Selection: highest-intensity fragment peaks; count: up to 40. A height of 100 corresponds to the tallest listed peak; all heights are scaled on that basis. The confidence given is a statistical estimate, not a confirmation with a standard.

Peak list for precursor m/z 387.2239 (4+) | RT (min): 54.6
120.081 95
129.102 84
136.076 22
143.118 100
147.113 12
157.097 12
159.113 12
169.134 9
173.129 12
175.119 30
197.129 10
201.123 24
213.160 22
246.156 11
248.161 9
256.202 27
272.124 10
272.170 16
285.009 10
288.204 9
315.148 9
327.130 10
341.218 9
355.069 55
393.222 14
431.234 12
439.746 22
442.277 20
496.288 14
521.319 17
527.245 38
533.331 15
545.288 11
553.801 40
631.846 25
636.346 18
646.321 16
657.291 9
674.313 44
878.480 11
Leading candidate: [Carbamidomethyl]-IIGVDINKDKFAR
Confidence in the match: 65%
Alternative assignments: none close
Precursor neutral mass: 1544.866 Da
Explained peaks: imm(F) at 120.081 | int GV-28 at 129.102 | a1 at 143.118 | int GV at 157.097 | y1 at 175.119 | y2 at 246.156 | a2 at 256.202 | int GVD at 272.124 | b3 at 341.218 | y3 at 393.222 | y7-17^2 at 431.234 | y7^2 at 439.746 | y8^2 at 496.288 | y4 at 521.319 | y9-17^2 at 545.288 | y9^2 at 553.801 | y11^2 at 631.846 | y5 at 636.346 | y7 at 878.480

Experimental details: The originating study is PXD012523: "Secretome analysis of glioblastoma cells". The sample derives from Homo sapiens. Conditions of this sample: strain: LN308 glioblastoma cell line; material: conditioned medium (secretome); medium: serum-free DMEM; extract: ethanol-precipitated proteins, tryptic digest. Peptides were generated by digestion with trypsin. Acquisition: HCD on Q Exactive.